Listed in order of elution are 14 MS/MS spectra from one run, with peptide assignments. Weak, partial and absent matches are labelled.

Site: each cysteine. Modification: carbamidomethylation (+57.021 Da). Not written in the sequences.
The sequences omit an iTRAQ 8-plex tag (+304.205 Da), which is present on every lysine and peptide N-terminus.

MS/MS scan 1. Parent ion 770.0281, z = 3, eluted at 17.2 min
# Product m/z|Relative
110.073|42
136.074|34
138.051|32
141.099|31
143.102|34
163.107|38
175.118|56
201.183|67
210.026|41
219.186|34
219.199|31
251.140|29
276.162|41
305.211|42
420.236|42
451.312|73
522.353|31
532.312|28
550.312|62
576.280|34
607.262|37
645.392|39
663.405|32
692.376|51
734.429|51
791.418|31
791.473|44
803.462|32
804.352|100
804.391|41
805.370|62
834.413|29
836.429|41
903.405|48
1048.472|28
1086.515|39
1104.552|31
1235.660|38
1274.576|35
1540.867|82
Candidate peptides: not identified

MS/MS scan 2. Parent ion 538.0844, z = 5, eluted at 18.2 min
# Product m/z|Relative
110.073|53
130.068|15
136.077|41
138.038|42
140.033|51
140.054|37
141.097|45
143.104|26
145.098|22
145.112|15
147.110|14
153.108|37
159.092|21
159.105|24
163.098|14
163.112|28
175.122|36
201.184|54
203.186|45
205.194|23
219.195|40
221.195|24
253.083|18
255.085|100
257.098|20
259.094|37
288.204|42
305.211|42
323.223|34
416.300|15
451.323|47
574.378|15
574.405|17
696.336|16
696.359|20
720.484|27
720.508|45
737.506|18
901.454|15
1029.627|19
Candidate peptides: no confident match

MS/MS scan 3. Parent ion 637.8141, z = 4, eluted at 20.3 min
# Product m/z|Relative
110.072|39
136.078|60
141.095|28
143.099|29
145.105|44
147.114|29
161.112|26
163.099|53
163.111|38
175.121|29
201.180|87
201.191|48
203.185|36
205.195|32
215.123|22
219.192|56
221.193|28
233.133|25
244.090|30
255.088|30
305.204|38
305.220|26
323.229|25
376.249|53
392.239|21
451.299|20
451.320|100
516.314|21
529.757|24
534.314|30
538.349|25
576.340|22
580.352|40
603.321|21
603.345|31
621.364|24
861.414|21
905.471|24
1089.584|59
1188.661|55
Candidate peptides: no confident match

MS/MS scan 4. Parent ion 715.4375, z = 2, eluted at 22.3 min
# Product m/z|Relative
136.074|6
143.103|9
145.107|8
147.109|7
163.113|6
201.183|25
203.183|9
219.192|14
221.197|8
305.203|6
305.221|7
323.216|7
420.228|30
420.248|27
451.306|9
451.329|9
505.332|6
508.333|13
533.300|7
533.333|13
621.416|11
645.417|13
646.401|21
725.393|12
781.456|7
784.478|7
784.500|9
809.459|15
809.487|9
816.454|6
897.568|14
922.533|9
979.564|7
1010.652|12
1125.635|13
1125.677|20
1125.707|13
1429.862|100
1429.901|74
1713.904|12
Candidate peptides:
1. DLLYIGK | 95%
Peak labels:
451.306: y(1)
508.333: y(2)
621.416: y(3)
784.478: y(4)
897.568: y(5)
1010.652: y(6)
420.228: b(1)
646.401: b(3)
809.459: b(4)
922.533: b(5)
979.564: b(6)
505.332: a(2)
1429.862: precursor
136.074: Imm-Y

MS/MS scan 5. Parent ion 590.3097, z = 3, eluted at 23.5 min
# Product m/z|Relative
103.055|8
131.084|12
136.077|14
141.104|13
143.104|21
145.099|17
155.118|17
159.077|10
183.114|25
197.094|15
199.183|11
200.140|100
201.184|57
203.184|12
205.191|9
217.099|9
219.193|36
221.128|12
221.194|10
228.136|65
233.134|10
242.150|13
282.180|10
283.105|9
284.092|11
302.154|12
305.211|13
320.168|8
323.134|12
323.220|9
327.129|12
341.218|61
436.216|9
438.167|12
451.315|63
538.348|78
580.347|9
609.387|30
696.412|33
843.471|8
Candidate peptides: no confident match

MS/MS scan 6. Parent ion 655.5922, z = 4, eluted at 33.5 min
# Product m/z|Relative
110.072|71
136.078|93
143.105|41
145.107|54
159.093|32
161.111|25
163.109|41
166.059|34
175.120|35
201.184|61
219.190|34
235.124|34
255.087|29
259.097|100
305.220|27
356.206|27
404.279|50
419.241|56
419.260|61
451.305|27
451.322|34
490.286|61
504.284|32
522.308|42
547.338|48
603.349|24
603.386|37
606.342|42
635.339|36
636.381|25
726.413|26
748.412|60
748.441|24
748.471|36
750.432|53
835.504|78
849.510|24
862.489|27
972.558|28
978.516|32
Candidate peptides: no confident match

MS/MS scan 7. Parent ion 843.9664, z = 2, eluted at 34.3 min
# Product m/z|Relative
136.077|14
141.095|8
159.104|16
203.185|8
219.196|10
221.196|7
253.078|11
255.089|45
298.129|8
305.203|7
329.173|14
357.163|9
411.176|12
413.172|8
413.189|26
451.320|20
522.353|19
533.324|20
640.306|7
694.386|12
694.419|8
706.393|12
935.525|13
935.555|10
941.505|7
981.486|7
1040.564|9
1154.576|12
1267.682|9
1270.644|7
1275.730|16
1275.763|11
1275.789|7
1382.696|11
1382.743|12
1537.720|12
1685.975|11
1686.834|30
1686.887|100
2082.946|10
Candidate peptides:
1. LDIYGDASYLPR | 50%
Peak labels:
706.393: y(6)
1154.576: y(10)
533.324: b(2)
136.077: Imm-Y

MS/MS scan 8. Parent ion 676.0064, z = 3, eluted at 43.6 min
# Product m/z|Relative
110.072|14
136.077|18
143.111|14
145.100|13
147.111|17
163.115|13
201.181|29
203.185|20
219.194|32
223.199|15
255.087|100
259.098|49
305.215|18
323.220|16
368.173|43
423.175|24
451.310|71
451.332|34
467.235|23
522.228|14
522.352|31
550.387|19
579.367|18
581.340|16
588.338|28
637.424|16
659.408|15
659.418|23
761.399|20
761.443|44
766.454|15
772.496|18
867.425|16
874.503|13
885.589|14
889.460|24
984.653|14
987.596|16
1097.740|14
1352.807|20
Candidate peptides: no peptide assigned

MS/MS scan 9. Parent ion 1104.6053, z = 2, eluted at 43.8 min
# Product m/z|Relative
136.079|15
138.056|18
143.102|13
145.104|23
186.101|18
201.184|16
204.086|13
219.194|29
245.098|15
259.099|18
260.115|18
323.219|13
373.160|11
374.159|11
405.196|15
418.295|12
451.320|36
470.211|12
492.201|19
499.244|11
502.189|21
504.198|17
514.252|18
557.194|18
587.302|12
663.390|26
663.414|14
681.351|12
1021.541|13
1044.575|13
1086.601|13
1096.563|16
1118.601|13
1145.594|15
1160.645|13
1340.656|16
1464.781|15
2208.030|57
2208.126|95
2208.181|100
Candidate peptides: no reliable match

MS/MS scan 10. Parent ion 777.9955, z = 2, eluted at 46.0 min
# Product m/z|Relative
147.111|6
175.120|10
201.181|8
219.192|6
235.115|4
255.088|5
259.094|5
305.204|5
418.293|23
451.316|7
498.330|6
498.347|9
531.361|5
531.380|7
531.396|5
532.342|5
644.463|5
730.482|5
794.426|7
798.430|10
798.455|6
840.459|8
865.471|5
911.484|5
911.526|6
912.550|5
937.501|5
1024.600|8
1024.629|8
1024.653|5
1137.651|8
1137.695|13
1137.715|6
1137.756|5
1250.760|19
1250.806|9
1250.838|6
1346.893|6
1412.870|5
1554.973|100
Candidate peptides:
1. LLLLGNEPILR | 90%
Peak labels:
175.120: y(1)
498.347: y(4)
798.455: y(7)
911.526: y(8)
1024.629: y(9)
1137.695: y(10)
418.293: b(1)
531.380: b(2)
644.463: b(3)
1250.760: b(9)-17

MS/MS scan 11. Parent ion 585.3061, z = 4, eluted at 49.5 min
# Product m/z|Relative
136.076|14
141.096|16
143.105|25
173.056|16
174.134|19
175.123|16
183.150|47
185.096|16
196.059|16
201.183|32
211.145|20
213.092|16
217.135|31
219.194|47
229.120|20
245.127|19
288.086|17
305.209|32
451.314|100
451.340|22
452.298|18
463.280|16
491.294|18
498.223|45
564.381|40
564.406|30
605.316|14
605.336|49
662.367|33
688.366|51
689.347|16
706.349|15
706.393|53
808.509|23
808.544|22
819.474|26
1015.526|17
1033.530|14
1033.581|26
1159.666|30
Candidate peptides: no reliable match

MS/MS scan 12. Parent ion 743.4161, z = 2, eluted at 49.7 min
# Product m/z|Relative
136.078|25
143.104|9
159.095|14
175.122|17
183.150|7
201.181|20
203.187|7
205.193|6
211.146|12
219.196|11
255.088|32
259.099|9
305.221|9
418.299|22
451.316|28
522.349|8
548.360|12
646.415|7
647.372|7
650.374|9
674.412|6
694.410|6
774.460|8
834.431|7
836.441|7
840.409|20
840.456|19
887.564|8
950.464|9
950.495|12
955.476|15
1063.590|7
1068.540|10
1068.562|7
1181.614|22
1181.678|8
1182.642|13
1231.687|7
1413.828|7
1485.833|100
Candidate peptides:
1. LIDGALNYFR | 90%
Taxon: Arachis hypogaea
Peak labels:
175.122: y(1)
840.456: y(7)
955.476: y(8)
1068.540: y(9)
418.299: b(1)
646.415: b(3)
774.460: b(5)
887.564: b(6)
136.078: Imm-Y

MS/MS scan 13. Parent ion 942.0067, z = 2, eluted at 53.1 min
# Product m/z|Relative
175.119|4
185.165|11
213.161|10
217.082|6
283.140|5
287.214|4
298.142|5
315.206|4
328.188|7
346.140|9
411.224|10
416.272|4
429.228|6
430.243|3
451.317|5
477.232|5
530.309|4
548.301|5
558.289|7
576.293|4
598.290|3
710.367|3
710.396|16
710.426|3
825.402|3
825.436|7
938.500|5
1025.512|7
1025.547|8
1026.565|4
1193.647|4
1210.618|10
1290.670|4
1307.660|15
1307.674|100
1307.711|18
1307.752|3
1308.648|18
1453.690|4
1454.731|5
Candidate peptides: unidentified

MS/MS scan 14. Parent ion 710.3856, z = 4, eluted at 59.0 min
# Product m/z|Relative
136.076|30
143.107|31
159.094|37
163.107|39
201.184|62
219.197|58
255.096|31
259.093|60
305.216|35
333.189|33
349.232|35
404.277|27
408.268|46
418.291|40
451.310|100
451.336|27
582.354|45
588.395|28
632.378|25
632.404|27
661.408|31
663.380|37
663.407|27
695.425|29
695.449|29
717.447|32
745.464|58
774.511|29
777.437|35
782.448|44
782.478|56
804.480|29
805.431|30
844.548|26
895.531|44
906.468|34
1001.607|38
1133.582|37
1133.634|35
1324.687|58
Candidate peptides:
1. VVELVDPLMEEAVNSDVLMK | 90%
Taxon: Arachis hypogaea
Peak labels:
451.310: y(1)
582.354: y(2)
695.449: y(3)
404.277: b(1)
632.404: b(3)
745.464: b(4)
844.548: b(5)

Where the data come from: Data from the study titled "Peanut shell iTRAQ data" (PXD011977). Sample origin: Arachis hypogaea. Digestion of the proteins employed trypsin. The measurements were made on TripleTOF 5600.